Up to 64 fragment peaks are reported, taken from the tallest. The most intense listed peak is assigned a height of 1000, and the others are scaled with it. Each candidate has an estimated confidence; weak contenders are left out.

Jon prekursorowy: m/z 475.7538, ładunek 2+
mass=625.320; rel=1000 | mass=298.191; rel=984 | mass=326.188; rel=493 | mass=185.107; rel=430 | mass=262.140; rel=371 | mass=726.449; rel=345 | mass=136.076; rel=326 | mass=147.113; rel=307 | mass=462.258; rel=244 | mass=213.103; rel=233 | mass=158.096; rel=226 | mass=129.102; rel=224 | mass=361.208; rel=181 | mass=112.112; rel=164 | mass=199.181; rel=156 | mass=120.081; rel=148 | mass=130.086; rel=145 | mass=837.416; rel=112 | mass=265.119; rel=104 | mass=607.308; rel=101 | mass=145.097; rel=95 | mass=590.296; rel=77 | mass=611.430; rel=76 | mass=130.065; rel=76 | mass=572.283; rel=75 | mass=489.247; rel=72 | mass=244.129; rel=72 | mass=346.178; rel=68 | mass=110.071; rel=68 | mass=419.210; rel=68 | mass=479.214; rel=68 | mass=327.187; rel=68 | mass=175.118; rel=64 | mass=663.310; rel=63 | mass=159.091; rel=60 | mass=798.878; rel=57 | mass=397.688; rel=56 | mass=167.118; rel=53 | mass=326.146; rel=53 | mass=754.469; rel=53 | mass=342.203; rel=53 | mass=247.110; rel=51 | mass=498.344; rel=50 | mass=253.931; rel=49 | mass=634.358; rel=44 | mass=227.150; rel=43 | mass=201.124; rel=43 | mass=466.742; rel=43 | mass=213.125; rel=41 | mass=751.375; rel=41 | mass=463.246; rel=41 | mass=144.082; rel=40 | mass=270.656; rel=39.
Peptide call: none found
Precursor neutral mass: 949.493 Da

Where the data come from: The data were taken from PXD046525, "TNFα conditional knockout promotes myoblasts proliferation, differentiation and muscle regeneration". Taxon: Mus musculus. Experimental condition: material: primary myoblasts; genotype: floxed control (Tnf flox); time: 2 days differentiation; extract: cytoplasmic protein fraction. Protease for the digest: trypsin. Note that the data were acquired on Orbitrap Exploris 480 with HCD fragmentation.